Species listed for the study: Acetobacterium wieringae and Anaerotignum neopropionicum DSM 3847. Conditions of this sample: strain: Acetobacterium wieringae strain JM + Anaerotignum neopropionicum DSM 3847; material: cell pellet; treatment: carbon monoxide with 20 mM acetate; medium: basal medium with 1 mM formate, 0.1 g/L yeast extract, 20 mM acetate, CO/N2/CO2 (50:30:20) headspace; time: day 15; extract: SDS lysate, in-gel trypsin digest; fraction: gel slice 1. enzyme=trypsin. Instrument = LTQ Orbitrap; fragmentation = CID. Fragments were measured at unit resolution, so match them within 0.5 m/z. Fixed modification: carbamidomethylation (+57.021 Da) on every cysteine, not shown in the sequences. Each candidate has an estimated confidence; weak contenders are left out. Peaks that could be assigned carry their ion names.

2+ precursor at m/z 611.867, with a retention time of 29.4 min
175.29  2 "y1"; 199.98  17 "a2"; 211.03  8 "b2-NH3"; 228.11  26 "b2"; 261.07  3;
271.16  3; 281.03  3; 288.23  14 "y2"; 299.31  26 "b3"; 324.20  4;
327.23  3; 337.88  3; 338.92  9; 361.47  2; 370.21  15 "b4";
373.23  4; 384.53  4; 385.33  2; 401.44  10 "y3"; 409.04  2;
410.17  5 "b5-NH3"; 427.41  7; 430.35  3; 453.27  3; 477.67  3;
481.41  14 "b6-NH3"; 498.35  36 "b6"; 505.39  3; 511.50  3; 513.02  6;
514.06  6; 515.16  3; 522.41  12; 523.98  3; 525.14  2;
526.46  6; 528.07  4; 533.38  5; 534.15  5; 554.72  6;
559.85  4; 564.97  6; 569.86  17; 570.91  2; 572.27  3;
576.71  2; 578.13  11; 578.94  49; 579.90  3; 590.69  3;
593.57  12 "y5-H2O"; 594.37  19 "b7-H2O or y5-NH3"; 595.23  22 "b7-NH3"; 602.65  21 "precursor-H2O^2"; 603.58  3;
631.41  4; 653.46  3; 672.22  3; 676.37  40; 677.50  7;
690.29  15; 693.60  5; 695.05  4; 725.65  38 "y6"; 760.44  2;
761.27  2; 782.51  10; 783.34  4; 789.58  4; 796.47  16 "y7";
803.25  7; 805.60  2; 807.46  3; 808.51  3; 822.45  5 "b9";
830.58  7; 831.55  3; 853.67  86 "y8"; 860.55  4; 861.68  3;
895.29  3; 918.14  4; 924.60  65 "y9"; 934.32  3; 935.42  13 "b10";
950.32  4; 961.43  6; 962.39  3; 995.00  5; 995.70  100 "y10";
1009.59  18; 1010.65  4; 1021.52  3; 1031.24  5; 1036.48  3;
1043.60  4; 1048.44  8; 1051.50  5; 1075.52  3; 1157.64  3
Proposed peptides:
* NIAAGANPIILR, 0.99
Modifications: none
Chemical formula: C54H95N17O15
Explained intensity: 56%
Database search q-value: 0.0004
Protein's organism: Anaerotignum neopropionicum
Observed mass: 1221.719 Da
Order not shown by the fragments: N1-I2, N7-I9